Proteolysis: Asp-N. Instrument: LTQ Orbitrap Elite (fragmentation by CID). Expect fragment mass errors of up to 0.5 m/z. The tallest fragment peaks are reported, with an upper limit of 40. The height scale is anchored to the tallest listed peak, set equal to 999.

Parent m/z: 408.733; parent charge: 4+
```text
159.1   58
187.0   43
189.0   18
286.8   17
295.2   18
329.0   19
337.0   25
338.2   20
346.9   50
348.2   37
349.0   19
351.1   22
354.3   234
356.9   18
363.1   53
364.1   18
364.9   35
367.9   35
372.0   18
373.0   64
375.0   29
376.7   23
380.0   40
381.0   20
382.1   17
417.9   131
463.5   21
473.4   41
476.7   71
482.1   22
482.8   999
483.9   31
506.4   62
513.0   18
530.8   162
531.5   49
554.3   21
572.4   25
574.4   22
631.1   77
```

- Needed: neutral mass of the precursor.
  1630.903 Da. Working: subtract the proton mass 1.00728 from the m/z, then multiply by 4.

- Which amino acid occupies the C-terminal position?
  K, lysine.

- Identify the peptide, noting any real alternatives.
  DAGKLSPEGYRVLVK
Confidence in the match: confident, 99%

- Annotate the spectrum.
  * 417.9 = y7²⁺
* 530.8 = y9²⁺
* 574.4 = y10²⁺
* 572.4 = b6
* 554.3 = b6-H2O
* 159.1 = a2
* 354.3 = y9³⁺ or b4-H2O
* 482.8 = y8²⁺ or y13³⁺

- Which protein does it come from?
  Probable NAD-specific glutamate dehydrogenase (gdh2, Q9USN5), residues 831 to 845.